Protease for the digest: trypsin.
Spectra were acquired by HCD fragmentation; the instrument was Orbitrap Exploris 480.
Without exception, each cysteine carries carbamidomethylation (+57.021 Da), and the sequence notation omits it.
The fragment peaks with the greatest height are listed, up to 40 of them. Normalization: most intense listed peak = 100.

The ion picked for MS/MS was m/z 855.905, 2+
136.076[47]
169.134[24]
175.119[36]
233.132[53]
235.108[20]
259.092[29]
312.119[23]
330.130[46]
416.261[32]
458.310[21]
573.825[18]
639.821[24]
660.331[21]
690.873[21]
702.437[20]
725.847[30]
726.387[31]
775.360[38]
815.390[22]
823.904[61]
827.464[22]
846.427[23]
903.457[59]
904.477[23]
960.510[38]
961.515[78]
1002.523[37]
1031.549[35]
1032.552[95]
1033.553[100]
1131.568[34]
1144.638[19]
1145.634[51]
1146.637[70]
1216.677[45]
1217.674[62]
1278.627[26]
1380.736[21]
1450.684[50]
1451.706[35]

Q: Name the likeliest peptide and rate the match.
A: M(ox)IGDFEVKDEDLAGR
Estimated probability: 99%

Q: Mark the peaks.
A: 823.904 precursor-CH4SO++; 903.457 y8; 233.132 a2; 1450.684 y13; 775.360 y7; 1002.523 y9; 175.119 y1; 1131.568 y10; 416.261 y4; 725.847 y13++; 1278.627 y11; 639.821 y11++; 660.331 y6

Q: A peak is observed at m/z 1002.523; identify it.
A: Assignment for m/z 1002.523: y9, i.e. the last 9 residues (VKDEDLAGR), charge 1+.

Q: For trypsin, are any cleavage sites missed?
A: 1, after K8.